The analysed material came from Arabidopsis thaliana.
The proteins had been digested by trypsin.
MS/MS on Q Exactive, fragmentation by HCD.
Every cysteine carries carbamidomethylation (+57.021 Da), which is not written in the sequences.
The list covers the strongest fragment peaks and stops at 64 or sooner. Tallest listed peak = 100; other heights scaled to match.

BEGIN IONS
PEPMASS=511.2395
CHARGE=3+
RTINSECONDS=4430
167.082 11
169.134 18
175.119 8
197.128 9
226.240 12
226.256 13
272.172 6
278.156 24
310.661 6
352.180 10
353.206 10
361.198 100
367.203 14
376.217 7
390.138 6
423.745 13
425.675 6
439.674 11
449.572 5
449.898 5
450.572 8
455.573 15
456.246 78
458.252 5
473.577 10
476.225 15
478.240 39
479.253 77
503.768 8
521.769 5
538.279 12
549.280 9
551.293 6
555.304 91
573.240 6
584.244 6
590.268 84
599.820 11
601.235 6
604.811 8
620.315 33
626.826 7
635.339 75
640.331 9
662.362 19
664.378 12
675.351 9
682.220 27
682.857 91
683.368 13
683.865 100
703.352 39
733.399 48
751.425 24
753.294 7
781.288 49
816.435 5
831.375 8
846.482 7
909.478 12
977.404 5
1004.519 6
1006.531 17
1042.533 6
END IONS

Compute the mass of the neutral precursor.
1530.697 Da; that is (m/z − 1.00728) times 3.

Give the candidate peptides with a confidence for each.
NRS[+79.9663]EDVPVPWPR
How sure: 99%

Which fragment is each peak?
555.30 → y4
781.29 → b6
682.22 → b5
278.16 → y4²⁺
751.43 → y6
538.28 → y4-NH3
439.67 → b7²⁺
175.12 → y1
376.22 → y6²⁺
753.29 → a6
584.24 → b5-H3PO4
272.17 → y2
977.40 → b8
458.25 → y3

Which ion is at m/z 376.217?
The peak at m/z 376.217 is assigned to y6²⁺, which represents the last 6 residues (PVPWPR), charge 2+.

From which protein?
Amino acid transporter AVT1E (AVT1E, Q8LPF4), residues 39 to 50 (not unique: other genes encoding it, 4).

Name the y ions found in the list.
y1, y2, y3, y4 and y6.